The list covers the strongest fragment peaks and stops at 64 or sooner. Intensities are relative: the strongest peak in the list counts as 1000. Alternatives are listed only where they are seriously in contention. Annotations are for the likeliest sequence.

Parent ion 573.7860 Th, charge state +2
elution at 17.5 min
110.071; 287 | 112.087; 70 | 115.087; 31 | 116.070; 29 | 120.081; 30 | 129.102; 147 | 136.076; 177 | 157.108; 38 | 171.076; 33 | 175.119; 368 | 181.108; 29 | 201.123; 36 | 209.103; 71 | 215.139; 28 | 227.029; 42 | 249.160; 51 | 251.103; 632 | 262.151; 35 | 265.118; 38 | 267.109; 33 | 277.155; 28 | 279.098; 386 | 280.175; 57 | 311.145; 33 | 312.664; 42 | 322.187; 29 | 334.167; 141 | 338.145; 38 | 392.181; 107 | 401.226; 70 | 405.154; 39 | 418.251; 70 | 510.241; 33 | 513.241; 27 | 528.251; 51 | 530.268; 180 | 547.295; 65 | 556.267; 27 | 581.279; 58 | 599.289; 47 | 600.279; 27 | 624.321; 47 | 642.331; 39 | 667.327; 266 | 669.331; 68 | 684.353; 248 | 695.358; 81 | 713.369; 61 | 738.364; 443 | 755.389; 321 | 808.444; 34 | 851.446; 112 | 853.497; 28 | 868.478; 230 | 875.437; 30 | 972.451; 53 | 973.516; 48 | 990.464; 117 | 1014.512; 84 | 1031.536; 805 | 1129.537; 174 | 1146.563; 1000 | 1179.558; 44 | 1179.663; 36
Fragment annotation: [(110.071, "imm H"), (112.087, "imm R-NH3"), (136.076, "imm Y"), (157.108, "y1-H2O"), (175.119, "y1"), (181.108, "internal AH-CO"), (209.103, "internal AH"), (249.160, "internal YL-CO"), (251.103, "a2"), (267.109, "internal HE"), (277.155, "internal YL"), (279.098, "b2"), (322.187, "internal LAH"), (334.167, "y5-NH3²⁺"), (338.145, "internal AHE"), (392.181, "b3"), (401.226, "y3-NH3"), (418.251, "y3"), (510.241, "internal HESR"), (530.268, "y4-NH3"), (547.295, "y4"), (600.279, "b5"), (667.327, "y5-NH3"), (684.353, "y5"), (738.364, "y6-NH3"), (755.389, "y6"), (851.446, "y7-NH3"), (868.478, "y7"), (972.451, "b8"), (1014.512, "y8-NH3"), (1031.536, "y8"), (1146.563, "precursor")]
Matches:
* DYLAHESRR (almost certain)
Monoisotopic mass: 1145.5578 Da
Explained intensity: 80%
Cleavages seen: 7 of 8
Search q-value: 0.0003
Organism: Homo sapiens
Residues the ladder does not order: S7-R8

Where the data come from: Species of origin: Homo sapiens. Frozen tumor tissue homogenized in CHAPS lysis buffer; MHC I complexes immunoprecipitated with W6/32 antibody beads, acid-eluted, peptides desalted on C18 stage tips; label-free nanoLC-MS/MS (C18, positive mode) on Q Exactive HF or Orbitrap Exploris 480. Sample conditions: material: lung tumor tissue; clinical group: non-small cell lung carcinoma; extract: MHC class I immunoprecipitation (W6/32), eluted peptides. Keep in mind that nobody digested this sample with a protease before measuring it.